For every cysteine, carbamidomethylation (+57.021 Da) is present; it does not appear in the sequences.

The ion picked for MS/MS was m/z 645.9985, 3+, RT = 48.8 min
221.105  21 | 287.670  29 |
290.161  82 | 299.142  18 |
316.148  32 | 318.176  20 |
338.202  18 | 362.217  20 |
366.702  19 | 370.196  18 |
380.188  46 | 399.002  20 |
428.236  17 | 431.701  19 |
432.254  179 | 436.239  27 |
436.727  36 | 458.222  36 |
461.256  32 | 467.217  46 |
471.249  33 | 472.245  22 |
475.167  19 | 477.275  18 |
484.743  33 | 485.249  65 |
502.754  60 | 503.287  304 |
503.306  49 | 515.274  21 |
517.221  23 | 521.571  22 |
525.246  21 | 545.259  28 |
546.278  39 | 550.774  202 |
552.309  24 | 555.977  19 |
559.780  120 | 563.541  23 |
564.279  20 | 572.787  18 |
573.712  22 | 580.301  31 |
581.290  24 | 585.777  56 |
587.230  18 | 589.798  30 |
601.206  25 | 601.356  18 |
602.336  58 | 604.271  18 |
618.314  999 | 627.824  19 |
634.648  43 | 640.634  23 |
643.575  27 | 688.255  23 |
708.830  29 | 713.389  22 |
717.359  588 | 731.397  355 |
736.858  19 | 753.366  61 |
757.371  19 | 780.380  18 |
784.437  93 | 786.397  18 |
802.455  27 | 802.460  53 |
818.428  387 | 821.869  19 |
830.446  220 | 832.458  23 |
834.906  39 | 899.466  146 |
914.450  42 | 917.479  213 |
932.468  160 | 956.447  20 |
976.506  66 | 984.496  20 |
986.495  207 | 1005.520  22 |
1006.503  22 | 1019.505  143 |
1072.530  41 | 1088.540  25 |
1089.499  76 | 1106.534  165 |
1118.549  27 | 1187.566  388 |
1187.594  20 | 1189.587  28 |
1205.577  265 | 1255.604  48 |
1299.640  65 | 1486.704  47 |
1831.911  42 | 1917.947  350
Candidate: HLTHLDLSSNSLDAAVSR
Probability: 0.99
Calculated mass: 1934.9810 Da
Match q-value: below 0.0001
From protein: NLR family pyrin domain containing 13 (NLRP13, G3MYV6)
Protein positions: 730-747
Organism: Bos taurus
Measured neutral mass: 1934.974 Da
Residues whose order the peaks leave open: H1-L5, A15-R18
Ions assigned: 316.148: int(DLS) | 432.254: y4 | 458.222: y9-NH3(2+) | 467.217: int(THLD) | 471.249: b4-H2O | 502.754: b9(2+) | 503.287: y5 | 545.259: y11-NH3(2+) | 550.774: b10-H2O(2+) | 559.780: b10(2+) | 602.336: b5 | 618.314: y6 | 708.830: b13-NH3(2+) | 713.389: y7-H2O | 717.359: b6 | 731.397: y7 | 802.455: a7 | 818.428: y8 | 830.446: b7 | 834.906: y16-NH3(2+) | 899.466: b8-H2O | 914.450: y9-H2O | 917.479: b8 | 932.468: y9 | 986.495: b9-H2O | 1019.505: y10 | 1088.540: y11-H2O | 1089.499: y11-NH3 | 1106.534: y11 | 1118.549: b10 | 1187.566: b11-H2O | 1205.577: b11 | 1486.704: b14-H2O

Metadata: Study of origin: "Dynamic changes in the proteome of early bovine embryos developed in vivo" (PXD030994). The biological source of the sample is Bos taurus. The proteins had been digested by trypsin. Which instrument? timsTOF Pro.